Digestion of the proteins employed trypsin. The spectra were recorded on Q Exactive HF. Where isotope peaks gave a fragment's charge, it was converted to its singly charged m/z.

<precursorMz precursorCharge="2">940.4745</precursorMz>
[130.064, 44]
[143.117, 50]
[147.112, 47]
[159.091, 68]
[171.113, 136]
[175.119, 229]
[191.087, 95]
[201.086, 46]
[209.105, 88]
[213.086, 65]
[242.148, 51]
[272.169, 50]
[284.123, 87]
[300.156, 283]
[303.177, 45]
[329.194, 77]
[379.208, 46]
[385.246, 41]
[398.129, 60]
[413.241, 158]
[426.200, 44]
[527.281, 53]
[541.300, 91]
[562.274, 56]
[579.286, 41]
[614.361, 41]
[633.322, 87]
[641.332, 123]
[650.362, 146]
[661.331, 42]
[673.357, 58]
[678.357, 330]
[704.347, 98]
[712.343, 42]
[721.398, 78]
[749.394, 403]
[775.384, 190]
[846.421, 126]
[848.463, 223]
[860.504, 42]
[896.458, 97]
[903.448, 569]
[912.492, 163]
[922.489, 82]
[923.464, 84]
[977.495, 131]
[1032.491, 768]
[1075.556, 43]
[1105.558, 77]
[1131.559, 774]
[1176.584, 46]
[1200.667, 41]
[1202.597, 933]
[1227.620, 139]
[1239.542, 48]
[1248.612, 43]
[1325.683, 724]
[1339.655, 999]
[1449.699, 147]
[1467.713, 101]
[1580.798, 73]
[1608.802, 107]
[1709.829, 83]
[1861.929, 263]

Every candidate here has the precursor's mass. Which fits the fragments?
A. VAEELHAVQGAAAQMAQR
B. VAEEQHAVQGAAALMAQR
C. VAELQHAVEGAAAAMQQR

The answer is C.

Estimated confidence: secure, 99%
Peak assignments: 143.117 a2, 171.113 b2, 175.119 y1, 201.086 internal AE, 209.105 internal HA, 242.148 internal LQ, 300.156 b3, 303.177 y2, 379.208 internal LQH, 385.246 a4, 413.241 b4, 541.300 b5, 562.274 y4, 633.322 y5, 650.362 a6, 661.331 b6-NH3, 678.357 b6, 704.347 y6, 721.398 a7, 749.394 b7, 775.384 y7, 846.421 y8, 848.463 b8, 903.448 y9, 977.495 b9, 1032.491 y10, 1105.558 b11, 1131.559 y11, 1176.584 b12, 1202.597 y12, 1339.655 y13, 1449.699 b15, 1467.713 y14, 1580.798 y15, 1709.829 y16